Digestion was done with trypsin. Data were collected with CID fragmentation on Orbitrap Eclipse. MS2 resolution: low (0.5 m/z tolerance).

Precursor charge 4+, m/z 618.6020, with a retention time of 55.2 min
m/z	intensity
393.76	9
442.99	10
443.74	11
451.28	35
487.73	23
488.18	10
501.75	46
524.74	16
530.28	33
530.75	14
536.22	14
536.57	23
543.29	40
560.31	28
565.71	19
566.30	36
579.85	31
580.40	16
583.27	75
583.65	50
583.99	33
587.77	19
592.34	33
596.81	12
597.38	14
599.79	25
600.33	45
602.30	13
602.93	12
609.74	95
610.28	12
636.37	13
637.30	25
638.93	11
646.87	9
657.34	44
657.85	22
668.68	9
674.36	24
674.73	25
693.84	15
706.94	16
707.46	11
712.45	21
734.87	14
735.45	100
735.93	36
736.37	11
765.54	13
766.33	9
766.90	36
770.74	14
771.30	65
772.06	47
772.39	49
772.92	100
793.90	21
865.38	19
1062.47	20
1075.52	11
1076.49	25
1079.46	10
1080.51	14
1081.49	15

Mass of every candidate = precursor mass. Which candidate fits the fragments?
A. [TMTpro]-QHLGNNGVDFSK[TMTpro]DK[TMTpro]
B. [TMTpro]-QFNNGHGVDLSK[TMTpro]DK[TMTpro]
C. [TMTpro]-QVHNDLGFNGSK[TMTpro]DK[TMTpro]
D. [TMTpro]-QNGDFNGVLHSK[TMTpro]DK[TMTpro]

B, which is [TMTpro]-QFNNGHGVDLSK[TMTpro]DK[TMTpro].

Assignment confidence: secure, 99%
Ions assigned: 451.28 y1; 501.75 b6 2+; 530.28 b7 2+; 536.57 y9 3+; 543.29 y4 2+; 566.30 y2; 579.85 b8 2+; 580.40 b2; 637.30 b9 2+; 657.34 y6 2+; 693.84 b10 2+; 706.94 y7 2+; 735.45 y8 2+; 865.38 b5